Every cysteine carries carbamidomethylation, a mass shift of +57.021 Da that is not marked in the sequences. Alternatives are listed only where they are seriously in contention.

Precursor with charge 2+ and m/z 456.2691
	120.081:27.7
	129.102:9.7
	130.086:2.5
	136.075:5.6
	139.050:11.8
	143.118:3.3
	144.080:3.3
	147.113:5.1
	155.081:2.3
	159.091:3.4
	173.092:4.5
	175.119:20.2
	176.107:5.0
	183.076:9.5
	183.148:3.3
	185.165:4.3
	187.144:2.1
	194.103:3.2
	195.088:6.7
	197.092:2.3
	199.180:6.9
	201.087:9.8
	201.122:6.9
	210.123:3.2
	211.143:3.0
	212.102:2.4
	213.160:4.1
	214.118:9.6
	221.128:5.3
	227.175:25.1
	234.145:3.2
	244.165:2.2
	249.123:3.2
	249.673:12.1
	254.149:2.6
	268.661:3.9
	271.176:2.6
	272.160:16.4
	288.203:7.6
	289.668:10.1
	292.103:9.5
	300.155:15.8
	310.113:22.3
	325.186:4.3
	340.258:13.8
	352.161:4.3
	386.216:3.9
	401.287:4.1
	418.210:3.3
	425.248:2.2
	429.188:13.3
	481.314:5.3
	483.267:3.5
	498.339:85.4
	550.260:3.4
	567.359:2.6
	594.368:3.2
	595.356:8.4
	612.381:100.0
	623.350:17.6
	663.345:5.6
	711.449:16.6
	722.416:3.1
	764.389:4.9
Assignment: [Formyl]-TAVNPLLR
Confidence: probable, 85%
Not ruled out: other (outside chance, 15%)
Modifications: formylation on the N-terminus; Chemical formula: C40H70N12O12; Error: +0.0 ppm; Explained intensity: 59%; Precursor neutral mass: 910.524 Da; Order taken from the database: T1-A2
Fragment annotation: y1 (175.119), y2 (288.203), y3 (401.287), y4 (498.339), y4^2 (249.673), y5 (612.381), y6 (711.449), b2 (201.087), b3 (300.155), y2-NH3 (271.176), y4-NH3 (481.314), y5-NH3 (595.356), b2-H2O (183.076), a2 (173.092), a3 (272.160), PL-CO internal (183.148), LL-CO internal (199.180), PL internal (211.143), NP internal (212.102), VN internal (214.118), LL internal (227.175), NPL internal (325.186)

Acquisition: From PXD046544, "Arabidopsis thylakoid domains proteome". Sampled organism(s): Arabidopsis thaliana. Sample details: strain: Col-0; genotype: wild type; material: thylakoid stroma lamellae fraction. Digestion was done with trypsin. The fragmentation method was HCD, and the measurements were made on Q Exactive.